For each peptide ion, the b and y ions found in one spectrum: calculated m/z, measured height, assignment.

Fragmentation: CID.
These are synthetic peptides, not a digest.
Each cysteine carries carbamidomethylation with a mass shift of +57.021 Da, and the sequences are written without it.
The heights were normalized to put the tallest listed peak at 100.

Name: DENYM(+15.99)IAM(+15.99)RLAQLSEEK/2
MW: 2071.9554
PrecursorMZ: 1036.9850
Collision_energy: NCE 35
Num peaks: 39
359.120 5 b_3
405.198 7 y_3
459.251 3 y_8^2
492.230 48 y_4
522.183 6 b_4
537.301 1 y_9^2
578.742 6 b_9^2
605.314 30 y_5
635.284 11 b_10^2
646.337 1 y_11^2
669.218 6 b_5
670.802 13 b_11^2
702.879 9 y_12^2
733.373 25 y_6
734.832 21 b_12^2
776.397 5 y_13^2
782.303 7 b_6
791.374 14 b_13^2
804.410 26 y_7
834.890 1 b_14^2
853.340 7 b_7
899.411 5 b_15^2
917.494 12 y_8
979.471 100 y_16^2
1000.375 6 b_8
1073.595 11 y_9
1156.476 11 b_9
1220.630 9 y_10
1269.560 14 b_10
1291.667 14 y_11
1340.597 38 b_11
1404.752 23 y_12
1468.656 28 b_12
1551.787 2 y_13
1581.740 31 b_13
1668.772 9 b_14
1797.815 12 b_15
1828.893 1 y_15
1926.857 4 b_16

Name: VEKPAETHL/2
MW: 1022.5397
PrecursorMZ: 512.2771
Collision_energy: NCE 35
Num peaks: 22
229.118 8 b_2
250.129 1 y_4^2
263.155 1 b_5^2
269.161 4 y_2
285.648 1 y_5^2
334.174 1 y_6^2
357.213 3 b_3
370.208 12 y_3
378.200 1 b_7^2
398.222 52 y_7^2
446.730 20 b_8^2
454.266 9 b_4
462.743 5 y_8^2
499.251 2 y_4
525.303 1 b_5
570.288 3 y_5
654.346 9 b_6
667.341 100 y_6
755.393 3 b_7
795.436 16 y_7
892.452 1 b_8
924.479 1 y_8

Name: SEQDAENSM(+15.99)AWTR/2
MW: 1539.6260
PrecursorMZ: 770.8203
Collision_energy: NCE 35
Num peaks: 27
217.082 1 b_2
276.167 34 y_2
345.140 8 b_3
384.179 1 y_6^2
441.200 1 y_7^2
460.167 16 b_4
462.246 53 y_3
505.722 1 y_8^2
531.205 19 b_5
533.283 53 y_4
541.240 3 y_9^2
660.247 34 b_6
662.783 87 y_11^2
680.318 25 y_5
727.304 7 y_12^2
767.350 1 y_6
774.290 1 b_7
861.322 9 b_8
881.393 100 y_7
1008.357 19 b_9
1010.436 81 y_8
1079.395 23 b_10
1081.473 39 y_9
1196.500 41 y_10
1265.474 35 b_11
1324.559 5 y_11
1366.522 15 b_12

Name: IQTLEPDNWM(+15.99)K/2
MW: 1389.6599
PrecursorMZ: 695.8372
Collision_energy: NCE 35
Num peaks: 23
242.150 16 b_2
294.148 6 y_2
343.198 12 b_3
355.152 2 y_5^2
456.282 8 b_4
468.200 5 y_7^2
480.228 5 y_3
524.742 6 y_8^2
575.266 7 y_9^2
585.324 38 b_5
594.270 52 y_4
639.295 36 y_10^2
682.377 8 b_6
709.297 3 y_5
797.404 4 b_7
806.350 100 y_6
911.447 3 b_8
935.393 35 y_7
1048.477 19 y_8
1097.526 5 b_9
1149.525 52 y_9
1244.562 7 b_10
1277.583 1 y_10

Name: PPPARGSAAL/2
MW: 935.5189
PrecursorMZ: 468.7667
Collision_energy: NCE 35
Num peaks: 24
132.102 1 y_1
195.113 3 b_2
203.139 1 y_2
260.156 1 b_5^2
274.176 1 y_3
288.666 1 b_6^2
292.166 1 b_3
332.182 1 b_7^2
361.208 1 y_4
363.203 1 b_4
367.701 1 b_8^2
371.714 12 y_8^2
403.219 7 b_9^2
418.230 1 y_5
420.240 100 y_9^2
519.304 1 b_5
574.331 1 y_6
576.325 1 b_6
645.368 1 y_7
663.357 1 b_7
734.394 1 b_8
742.421 32 y_8
805.432 1 b_9
839.473 8 y_9

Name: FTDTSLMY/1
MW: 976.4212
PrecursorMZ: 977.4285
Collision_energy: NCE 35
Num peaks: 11
313.122 3 y_2
364.150 4 b_3
426.206 1 y_3
465.198 7 b_4
513.238 3 y_4
552.230 8 b_5
614.285 2 y_5
665.314 61 b_6
729.312 1 y_6
796.355 100 b_7
830.360 1 y_7

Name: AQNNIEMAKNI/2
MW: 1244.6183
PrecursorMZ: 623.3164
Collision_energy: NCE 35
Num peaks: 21
200.103 17 b_2
246.145 38 y_2
314.146 8 b_3
353.184 2 y_6^2
374.240 73 y_3
428.189 17 b_4
445.277 43 y_4
500.748 21 b_9^2
541.273 56 b_5
557.769 100 b_10^2
576.317 54 y_5
587.798 17 y_10^2
670.315 25 b_6
705.360 73 y_6
801.356 25 b_7
818.444 18 y_7
872.393 69 b_8
932.487 11 y_8
1000.488 71 b_9
1046.530 54 y_9
1114.531 7 b_10

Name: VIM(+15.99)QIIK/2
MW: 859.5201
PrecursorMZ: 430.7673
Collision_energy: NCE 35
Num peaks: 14
147.113 6 y_1
213.160 18 b_2
251.173 1 y_4^2
260.197 6 y_2
324.691 1 y_5^2
360.195 5 b_3
373.281 1 y_3
381.233 12 y_6^2
488.254 2 b_4
501.340 9 y_4
601.338 8 b_5
648.375 100 y_5
714.422 15 b_6
761.459 8 y_6

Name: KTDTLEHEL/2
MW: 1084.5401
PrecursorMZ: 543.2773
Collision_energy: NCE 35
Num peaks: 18
230.150 3 b_2
261.145 3 y_2
280.158 1 b_5^2
345.177 7 b_3
398.203 17 y_3
413.209 26 b_7^2
446.225 2 b_4
477.730 100 b_8^2
479.230 1 y_8^2
527.246 9 y_4
559.309 4 b_5
640.330 4 y_5
688.351 15 b_6
741.378 14 y_6
825.410 30 b_7
856.405 16 y_7
954.453 1 b_8
957.452 35 y_8

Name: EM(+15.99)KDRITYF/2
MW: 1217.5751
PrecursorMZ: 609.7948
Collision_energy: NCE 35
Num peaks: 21
277.085 10 b_2
329.150 82 y_2
338.658 1 b_5^2
350.195 1 y_5^2
395.200 3 b_6^2
405.180 8 b_3
430.197 10 y_3
445.724 7 b_7^2
471.756 31 y_7^2
520.207 15 b_4
527.255 95 b_8^2
543.281 7 y_4
545.273 100 y_8^2
676.308 6 b_5
699.382 49 y_5
789.392 24 b_6
814.409 38 y_6
890.440 26 b_7
942.504 35 y_7
1053.503 9 b_8
1089.540 1 y_8

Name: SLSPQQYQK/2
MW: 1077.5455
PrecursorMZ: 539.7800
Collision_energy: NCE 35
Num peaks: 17
201.123 15 b_2
275.171 1 y_2
288.155 16 b_3
347.680 1 y_5^2
385.208 1 b_4
396.206 31 y_6^2
438.235 4 y_3
439.722 100 y_7^2
496.264 1 y_8^2
513.267 2 b_5
566.293 3 y_4
641.325 2 b_6
694.352 1 y_5
791.405 49 y_6
804.389 2 b_7
878.437 64 y_7
932.447 7 b_8